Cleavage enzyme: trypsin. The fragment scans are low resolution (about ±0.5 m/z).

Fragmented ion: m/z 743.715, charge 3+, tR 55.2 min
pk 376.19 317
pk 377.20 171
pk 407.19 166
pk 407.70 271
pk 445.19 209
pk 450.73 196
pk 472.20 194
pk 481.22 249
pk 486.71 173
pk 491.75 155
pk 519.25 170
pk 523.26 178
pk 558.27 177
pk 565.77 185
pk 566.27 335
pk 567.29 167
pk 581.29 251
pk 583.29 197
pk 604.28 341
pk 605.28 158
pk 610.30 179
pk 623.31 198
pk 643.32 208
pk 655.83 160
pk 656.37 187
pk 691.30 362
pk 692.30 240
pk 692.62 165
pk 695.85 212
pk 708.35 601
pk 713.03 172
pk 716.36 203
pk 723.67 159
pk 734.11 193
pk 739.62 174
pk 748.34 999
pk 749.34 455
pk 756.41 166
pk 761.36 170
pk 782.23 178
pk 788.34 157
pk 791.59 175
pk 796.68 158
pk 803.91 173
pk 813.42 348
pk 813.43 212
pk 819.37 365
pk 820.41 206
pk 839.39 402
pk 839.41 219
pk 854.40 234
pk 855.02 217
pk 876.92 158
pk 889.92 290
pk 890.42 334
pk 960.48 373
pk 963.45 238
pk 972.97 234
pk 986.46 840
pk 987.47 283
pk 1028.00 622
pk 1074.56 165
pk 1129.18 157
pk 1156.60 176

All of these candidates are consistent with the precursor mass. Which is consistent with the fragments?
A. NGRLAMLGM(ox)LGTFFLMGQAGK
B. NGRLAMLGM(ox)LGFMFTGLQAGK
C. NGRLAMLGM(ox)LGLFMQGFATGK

C, sequence NGRLAMLGM(ox)LGLFMQGFATGK.

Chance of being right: 0.98
Marked peaks:
y4: 376.19
y5: 523.26
y7: 708.35
y8: 839.39
y9: 986.46
y11: 1156.60
b6: 643.32
b7: 756.41
b8: 813.42
b8(2+): 407.19
b9: 960.48
b11(2+): 566.27
b13(2+): 695.85
b14(2+): 761.36
b16(2+): 854.40
b18(2+): 963.45
y7-17: 691.30
y9 iso1: 987.47